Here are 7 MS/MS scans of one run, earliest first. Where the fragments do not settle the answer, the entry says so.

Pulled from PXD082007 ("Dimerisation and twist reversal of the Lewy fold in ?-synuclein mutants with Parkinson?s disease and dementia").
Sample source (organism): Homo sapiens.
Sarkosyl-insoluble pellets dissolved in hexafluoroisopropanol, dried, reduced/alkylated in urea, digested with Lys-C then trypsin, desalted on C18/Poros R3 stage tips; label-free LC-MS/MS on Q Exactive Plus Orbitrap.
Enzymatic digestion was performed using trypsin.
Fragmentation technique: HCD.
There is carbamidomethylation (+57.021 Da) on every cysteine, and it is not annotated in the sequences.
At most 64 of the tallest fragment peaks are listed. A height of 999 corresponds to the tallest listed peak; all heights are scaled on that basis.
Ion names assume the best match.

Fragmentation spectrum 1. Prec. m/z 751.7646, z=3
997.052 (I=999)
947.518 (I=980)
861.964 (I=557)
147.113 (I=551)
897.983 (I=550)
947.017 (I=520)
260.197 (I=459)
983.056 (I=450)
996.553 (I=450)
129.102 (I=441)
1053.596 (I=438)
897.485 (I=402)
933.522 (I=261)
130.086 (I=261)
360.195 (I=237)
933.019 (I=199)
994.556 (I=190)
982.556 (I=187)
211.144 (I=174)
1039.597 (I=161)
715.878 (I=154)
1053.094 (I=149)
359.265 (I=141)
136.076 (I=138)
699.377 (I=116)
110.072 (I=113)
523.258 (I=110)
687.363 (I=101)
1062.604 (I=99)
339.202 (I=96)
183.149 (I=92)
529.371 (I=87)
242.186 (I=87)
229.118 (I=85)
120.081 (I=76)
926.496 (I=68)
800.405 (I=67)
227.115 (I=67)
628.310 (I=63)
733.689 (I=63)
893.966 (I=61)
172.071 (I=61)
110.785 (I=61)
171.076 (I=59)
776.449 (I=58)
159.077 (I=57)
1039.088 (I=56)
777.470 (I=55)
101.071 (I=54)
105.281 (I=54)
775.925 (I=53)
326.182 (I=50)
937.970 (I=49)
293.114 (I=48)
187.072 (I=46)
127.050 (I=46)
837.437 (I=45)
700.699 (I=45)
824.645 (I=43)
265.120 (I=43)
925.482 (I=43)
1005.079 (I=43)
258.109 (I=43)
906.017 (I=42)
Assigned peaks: y1 +K = 147.113, y2 +L = 260.197, y3 +V = 359.265, y5 +AV = 529.371, b7 = 699.377, b9 +VQ = 926.496, b16++ = 861.964, b17++ +A = 897.485, b18++ +V = 947.017, b19++ +V = 996.553, b20++ +L = 1053.094, y1-H2O = 129.102, y1-NH3 = 130.086, y2-H2O = 242.186, b2-NH3 = 227.115, b3-NH3 = 326.182, int. AGE = 258.109, imm Q = 101.071, b17++ M+1 = 897.983, b18++ M+1 = 947.518, b19++ M+1 = 997.052, b20++ M+1 = 1053.596
Best candidate: SRVVAGEVQVQRLQGDAVVLK at M+2
Probability: 90%
PTMs: none; Elemental formula: C97H171N31O30; Theoretical neutral mass: 2250.2808 Da; Residues the ladder does not order: S1-E7, V8-Q9, V10-D16

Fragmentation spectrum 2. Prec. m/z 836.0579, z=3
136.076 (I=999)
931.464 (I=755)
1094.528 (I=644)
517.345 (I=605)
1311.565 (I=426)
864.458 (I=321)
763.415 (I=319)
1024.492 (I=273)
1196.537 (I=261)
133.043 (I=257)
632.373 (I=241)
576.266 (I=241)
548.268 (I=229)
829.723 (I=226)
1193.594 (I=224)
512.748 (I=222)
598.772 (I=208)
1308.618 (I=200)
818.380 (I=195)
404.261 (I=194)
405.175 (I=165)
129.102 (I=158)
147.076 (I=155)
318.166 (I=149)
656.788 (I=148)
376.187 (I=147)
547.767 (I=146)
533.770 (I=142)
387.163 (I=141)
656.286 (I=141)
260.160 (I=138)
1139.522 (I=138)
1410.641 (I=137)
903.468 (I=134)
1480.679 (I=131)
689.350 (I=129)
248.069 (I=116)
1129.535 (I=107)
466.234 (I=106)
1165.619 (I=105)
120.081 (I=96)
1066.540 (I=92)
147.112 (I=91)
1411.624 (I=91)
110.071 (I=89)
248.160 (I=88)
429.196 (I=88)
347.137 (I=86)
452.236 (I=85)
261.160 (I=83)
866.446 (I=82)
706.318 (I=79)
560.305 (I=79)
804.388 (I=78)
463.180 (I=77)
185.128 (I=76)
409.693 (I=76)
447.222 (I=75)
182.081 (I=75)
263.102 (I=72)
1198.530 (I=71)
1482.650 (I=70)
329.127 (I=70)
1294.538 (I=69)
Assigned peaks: y1 +K = 147.112, y2 +T = 248.160, y3 +R = 404.261, y4 +I = 517.345, y5 +D = 632.373, y6 +M = 763.415, y7 +T = 864.458, y8 +C = 1024.492, y8++ = 512.748, y9 +D = 1139.522, y10 +G = 1196.537, y10++ = 598.772, y11 +D = 1311.565, y11++ = 656.286, y12 +V = 1410.641, b2 +CS = 248.069, b3 +V = 347.137, b7 = 818.380, b7++ = 409.693, b8 +L = 931.464, b8++ = 466.234, b9 +Y = 1094.528, b9++ = 547.767, b10 +V = 1193.594, b11 +D = 1308.618, b13 +GD = 1480.679, y1-H2O = 129.102, y11-NH3 = 1294.538, b3-H2O = 329.127, a1 = 133.043, a8 = 903.468, imm Y = 136.076, b9++ M+1 = 548.268, y11++ M+1 = 656.788
Best candidate: CSVIRDSLYVDGDCTMDIRTK at M+2
Probability: 99%
PTMs: only the fixed ones; Elemental formula: C102H170N30O37S3; Theoretical neutral mass: 2503.1505 Da; Residues the ladder does not order: C1-S2, I4-S7

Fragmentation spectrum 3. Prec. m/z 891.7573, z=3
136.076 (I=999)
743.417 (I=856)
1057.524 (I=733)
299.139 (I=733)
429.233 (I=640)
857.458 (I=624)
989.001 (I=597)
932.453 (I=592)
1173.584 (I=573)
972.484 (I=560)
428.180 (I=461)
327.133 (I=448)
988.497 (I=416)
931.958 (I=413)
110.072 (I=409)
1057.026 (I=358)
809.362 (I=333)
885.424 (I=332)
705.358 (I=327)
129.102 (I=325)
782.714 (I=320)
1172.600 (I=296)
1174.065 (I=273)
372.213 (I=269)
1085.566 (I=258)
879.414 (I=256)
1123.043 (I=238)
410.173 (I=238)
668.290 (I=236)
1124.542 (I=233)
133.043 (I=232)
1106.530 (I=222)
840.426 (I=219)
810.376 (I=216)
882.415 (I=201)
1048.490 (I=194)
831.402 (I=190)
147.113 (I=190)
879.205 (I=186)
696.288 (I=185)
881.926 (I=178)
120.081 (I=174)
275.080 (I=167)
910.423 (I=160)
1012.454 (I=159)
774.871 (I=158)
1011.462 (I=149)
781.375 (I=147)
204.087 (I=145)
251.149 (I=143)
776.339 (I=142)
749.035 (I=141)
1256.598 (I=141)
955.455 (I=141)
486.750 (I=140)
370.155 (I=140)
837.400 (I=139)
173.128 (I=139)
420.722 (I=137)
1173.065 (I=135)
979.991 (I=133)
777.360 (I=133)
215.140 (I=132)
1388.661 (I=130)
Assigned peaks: y1 +K = 147.113, y6 = 743.417, y6++ = 372.213, y7 +N = 857.458, y7++ = 429.233, y8 +D = 972.484, y8++ = 486.750, y9 +L = 1085.566, y10 +S = 1172.600, y16++ = 931.958, y17++ +L = 988.497, y18++ +H = 1057.026, y20++ +TM = 1173.065, b2 +YY = 327.133, b3 +T = 428.180, b5 +MH = 696.288, b6 +L = 809.362, b7 +T = 910.423, b8 +T = 1011.462, b9 +L = 1124.542, y1-H2O = 129.102, y7-NH3 = 840.426, y7-NH3++ = 420.722, y8-NH3 = 955.455, y17-NH3++ = 979.991, b3-H2O = 410.173, b9-H2O = 1106.530, a2 = 299.139, a5 = 668.290, a6 = 781.375, a7 = 882.415, p-NH3+++ = 885.424, int. LT = 215.140, int. HL = 251.149, int. CN = 275.080, int. TMH = 370.155, imm H = 110.072, imm C(cam) = 133.043, imm Y = 136.076, y16++ M+1 = 932.453, y17++ M+1 = 989.001, y18++ M+1 = 1057.524
Best candidate: YYTMHLTTLCNTSLDNPTQRNK at M+2
Probability: 65%
Also possible: YYTMHLTTLCN(deam)TSLDNPTQRNK at M+1, 35%
The 1 Da shift has two readings: isotope or deamidation.

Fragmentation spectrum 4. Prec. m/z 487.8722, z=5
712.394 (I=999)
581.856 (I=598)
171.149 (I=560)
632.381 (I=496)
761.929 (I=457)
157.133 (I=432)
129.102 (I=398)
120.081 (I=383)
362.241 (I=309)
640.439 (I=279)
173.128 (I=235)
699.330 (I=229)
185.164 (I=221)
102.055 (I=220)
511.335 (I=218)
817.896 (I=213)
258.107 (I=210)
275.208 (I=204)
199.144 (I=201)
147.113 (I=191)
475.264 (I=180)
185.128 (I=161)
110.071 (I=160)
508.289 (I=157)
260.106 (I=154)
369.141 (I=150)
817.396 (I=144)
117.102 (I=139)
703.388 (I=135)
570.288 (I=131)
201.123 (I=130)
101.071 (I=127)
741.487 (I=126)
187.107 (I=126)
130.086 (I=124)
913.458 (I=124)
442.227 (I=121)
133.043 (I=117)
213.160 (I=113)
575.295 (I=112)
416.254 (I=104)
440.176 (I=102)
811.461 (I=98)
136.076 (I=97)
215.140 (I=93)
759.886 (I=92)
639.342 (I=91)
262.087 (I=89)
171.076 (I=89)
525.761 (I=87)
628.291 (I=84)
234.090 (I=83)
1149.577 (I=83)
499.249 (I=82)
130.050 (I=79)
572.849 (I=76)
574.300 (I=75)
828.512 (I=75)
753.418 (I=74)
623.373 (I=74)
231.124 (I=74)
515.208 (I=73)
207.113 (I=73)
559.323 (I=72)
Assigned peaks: y1 +K = 147.113, y2 +K = 275.208, y4 +HV = 511.335, y10++ = 581.856, y11++ +T = 632.381, y12++ +C = 712.394, y12+++ = 475.264, y13++ +V = 761.929, y13+++ = 508.289, y14++ +V = 811.461, b2 +AL = 185.128, b4 +QE = 442.227, b5 +G = 499.249, b6 +A = 570.288, b7 +E = 699.330, y1-H2O = 129.102, y1-NH3 = 130.086, y10-H2O++ = 572.849, y11-H2O++ = 623.373, y12-H2O++ = 703.388, y13-NH3++ = 753.418, a2 = 157.133, int. VV-CO = 171.149, int. IV-CO = 185.164, int. VV = 199.144, int. IV = 213.160, int. CT-CO = 234.090, int. QE = 258.107, int. VC = 260.106, int. CT = 262.087, imm Q = 101.071, imm E = 102.055, imm H = 110.071, imm C(cam) = 133.043
Best candidate: ALQEGAEIVVCTPGRLIDHVKK at M+2
Probability: 99%
PTMs: only the fixed ones; Elemental formula: C106H181N31O32S; Theoretical neutral mass: 2432.3210 Da; Residues the ladder does not order: A1-L2, Q3-E4, P13-D18, H19-V20

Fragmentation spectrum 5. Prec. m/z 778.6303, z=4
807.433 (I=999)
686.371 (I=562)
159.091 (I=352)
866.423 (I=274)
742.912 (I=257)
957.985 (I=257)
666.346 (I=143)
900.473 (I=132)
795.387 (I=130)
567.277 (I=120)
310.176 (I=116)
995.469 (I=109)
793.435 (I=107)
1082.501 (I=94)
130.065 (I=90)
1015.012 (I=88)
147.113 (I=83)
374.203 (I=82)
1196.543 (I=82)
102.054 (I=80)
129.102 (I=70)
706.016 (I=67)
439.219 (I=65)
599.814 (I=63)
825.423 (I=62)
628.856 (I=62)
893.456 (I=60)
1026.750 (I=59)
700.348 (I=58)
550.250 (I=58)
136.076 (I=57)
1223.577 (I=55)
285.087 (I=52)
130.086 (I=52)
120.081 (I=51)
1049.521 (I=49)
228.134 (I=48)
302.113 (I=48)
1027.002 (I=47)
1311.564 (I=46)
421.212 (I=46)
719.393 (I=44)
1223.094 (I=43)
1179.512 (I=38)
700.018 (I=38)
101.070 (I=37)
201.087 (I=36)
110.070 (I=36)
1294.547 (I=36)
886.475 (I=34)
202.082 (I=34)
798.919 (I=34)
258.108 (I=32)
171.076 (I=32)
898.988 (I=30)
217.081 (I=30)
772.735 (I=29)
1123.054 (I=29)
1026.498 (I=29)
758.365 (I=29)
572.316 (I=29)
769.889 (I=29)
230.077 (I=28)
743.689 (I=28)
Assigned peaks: y1 +K = 147.113, y2 +Y = 310.176, y3 +E = 439.219, y4 +Q = 567.277, y5 +V = 666.346, y6 +E = 795.387, y7 +A = 866.423, y8 +E = 995.469, y9 +S = 1082.501, y10 +N = 1196.543, y11 +D = 1311.564, b2 +NL = 228.134, b11++ = 572.316, b12++ +L = 628.856, b13++ +D = 686.371, b14++ +L = 742.912, b15++ +E = 807.433, b16++ +W = 900.473, b17++ +D = 957.985, b18++ +N = 1015.012, b19+++ +S = 706.016, b20++ +E = 1123.054, b22++ +AE = 1223.094, y1-H2O = 129.102, y1-NH3 = 130.086, y3-H2O = 421.212, y4-NH3 = 550.250, y10-NH3 = 1179.512, y11-NH3 = 1294.547, b15-NH3++ = 798.919, b19-H2O++ = 1049.521, int. EA = 201.087, int. NS = 202.082, int. SE = 217.081, int. DN = 230.077, int. QE = 258.108, int. WD = 302.113, imm Q = 101.070, imm E = 102.054, imm Y = 136.076, imm W = 159.091
Best candidate: NLRVGSRTATSLDLEWDNSEAEVQEYK at M+1
Probability: 99%
PTMs: none; Elemental formula: C132H208N38O49; Theoretical neutral mass: 3109.4952 Da; Residues the ladder does not order: N1-L2, R3-S11

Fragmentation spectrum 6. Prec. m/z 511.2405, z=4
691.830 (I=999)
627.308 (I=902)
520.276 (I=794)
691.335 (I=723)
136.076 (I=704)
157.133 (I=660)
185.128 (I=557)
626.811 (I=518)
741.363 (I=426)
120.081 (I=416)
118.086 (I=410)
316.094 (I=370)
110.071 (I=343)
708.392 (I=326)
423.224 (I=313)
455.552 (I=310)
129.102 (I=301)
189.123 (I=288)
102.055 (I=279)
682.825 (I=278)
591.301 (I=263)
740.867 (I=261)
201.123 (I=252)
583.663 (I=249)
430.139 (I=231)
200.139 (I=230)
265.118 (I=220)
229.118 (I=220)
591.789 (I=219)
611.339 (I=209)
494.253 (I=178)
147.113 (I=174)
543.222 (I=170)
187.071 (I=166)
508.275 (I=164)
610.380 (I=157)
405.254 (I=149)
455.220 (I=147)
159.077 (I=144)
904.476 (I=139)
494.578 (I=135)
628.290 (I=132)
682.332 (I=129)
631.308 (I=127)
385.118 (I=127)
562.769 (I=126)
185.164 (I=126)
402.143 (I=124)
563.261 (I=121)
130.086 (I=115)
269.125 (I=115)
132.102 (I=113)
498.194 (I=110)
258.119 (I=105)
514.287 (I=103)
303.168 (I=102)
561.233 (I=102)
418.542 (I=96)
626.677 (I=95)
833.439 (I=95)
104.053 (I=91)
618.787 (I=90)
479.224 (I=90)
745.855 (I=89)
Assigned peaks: y1 +K = 147.113, y10++ = 591.789, y11++ +A = 627.308, y11+++ = 418.542, y12++ +E = 691.830, y13++ +V = 741.363, y13+++ = 494.578, b2 +EG = 187.071, b5 +M(ox)NI = 561.233, y1-H2O = 129.102, y1-NH3 = 130.086, y8-H2O = 904.476, y11-NH3++ = 618.787, y12-H2O++ = 682.825, b3-H2O = 316.094, b4-H2O = 430.139, b5-H2O = 543.222, a1 = 102.055, a2 = 159.077, imm M = 104.053, imm F = 120.081
Best candidate: EGM(ox)NIVEAMERFGSRN(deam)GK
Probability: 40%

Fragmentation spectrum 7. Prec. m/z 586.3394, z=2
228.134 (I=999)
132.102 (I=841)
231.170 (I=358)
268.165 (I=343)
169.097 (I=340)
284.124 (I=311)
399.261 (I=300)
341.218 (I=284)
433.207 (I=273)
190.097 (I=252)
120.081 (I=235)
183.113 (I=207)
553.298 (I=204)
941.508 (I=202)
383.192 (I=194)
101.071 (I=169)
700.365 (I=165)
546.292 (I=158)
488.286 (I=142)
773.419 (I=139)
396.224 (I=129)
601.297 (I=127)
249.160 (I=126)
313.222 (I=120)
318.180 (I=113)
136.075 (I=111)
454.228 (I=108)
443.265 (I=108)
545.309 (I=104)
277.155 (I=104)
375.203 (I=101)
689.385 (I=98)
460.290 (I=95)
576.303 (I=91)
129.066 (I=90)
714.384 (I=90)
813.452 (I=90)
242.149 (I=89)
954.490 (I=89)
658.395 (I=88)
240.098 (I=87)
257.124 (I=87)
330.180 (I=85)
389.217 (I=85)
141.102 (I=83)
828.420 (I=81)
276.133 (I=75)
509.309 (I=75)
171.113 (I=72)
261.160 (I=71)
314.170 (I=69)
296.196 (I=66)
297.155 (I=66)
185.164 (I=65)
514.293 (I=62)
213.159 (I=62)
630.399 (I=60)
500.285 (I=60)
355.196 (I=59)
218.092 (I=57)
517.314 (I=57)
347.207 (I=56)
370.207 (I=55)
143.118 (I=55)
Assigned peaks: y1 +I = 132.102, y2 +V = 231.170, y4 +PA = 399.261, b2 +GA = 129.066, b3 +V = 228.134, b4 +L = 341.218, b5 +F = 488.286, b6 +G = 545.309, b7 +L = 658.395, b8 +D = 773.419, b10 +PA = 941.508, y2-H2O = 213.159, y8-H2O = 813.452, a2 = 101.071, a4 = 313.222, a5 = 460.290, a6 = 517.314, a7 = 630.399, int. PA-CO = 141.102, int. AV-CO = 143.118, int. PA = 169.097, int. AV = 171.113, int. LF = 261.160, int. PAV = 268.165, int. DPA = 284.124, int. LFG = 318.180, int. GLDP = 383.192, int. FGLD = 433.207, imm F = 120.081
Best candidate: GAVLFGLDPAVI
Probability: 99%
PTMs: none; Elemental formula: C56H90N12O15; Theoretical neutral mass: 1170.6649 Da; Residues the ladder does not order: G1-A2, P9-A10